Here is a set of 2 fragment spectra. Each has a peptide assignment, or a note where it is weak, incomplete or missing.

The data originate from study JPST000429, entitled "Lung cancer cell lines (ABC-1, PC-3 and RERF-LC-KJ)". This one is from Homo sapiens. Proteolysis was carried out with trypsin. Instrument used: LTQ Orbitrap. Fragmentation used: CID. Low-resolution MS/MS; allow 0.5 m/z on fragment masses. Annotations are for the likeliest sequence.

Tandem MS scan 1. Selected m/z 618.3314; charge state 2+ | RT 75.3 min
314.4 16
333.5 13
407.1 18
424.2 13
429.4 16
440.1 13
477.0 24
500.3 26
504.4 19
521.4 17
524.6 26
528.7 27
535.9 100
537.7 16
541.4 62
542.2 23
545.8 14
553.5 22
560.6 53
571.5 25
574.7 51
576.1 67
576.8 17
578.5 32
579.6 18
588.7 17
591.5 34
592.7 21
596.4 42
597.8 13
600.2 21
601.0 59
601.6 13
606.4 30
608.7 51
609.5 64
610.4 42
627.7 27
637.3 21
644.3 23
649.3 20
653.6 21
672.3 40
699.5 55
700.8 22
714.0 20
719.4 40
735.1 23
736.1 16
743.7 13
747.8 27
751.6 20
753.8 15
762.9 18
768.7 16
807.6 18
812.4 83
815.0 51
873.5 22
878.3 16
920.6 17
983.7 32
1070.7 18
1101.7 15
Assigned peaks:
424.2,y4
429.4,b4
500.3,b5
553.5,b6-H2O
571.5,b6
609.5,precursor-H2O 2+
699.5,b7
807.6,y8
812.4,b8
878.3,y9
983.7,b10
1070.7,b11
Ranking:
1. LPFAAAQIGNSF	very strong, 99%
Mods: none; Elemental formula: C58H86N14O16; Monoisotopic mass: 1234.6346 Da; Intensity explained: 21%; Specificity: one end was not made by the enzyme; Order not fixed by the main ion series: L1-F3, G9-N10

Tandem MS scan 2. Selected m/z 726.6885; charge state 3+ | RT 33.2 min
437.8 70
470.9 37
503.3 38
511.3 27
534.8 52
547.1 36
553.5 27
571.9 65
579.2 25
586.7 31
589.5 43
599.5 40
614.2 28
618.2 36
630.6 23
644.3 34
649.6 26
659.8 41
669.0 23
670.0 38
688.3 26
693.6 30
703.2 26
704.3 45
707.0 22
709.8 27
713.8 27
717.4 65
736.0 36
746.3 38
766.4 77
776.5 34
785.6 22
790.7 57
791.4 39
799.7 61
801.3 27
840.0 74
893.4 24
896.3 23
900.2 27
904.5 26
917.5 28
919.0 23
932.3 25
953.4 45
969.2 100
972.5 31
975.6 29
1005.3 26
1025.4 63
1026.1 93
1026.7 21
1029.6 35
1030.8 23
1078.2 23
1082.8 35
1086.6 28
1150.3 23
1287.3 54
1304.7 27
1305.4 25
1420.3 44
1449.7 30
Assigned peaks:
511.3,y9 2+
547.1,y10 2+
579.2,b11 2+
599.5,b5
644.3,b12 2+
785.6,b15-H2O 2+
790.7,y15 2+
840.0,y16 2+
904.5,y17 2+
969.2,y18 2+
1025.4,y19 2+
1029.6,b9
1086.6,b10
Ranking:
1. KLEEVLSTEGAEEN(+0.98)GNSDKK	moderate, 70%
2. KLEEVLSTEGAEENGN(+0.98)SDKK	very weak, 25%
Localization is not certain.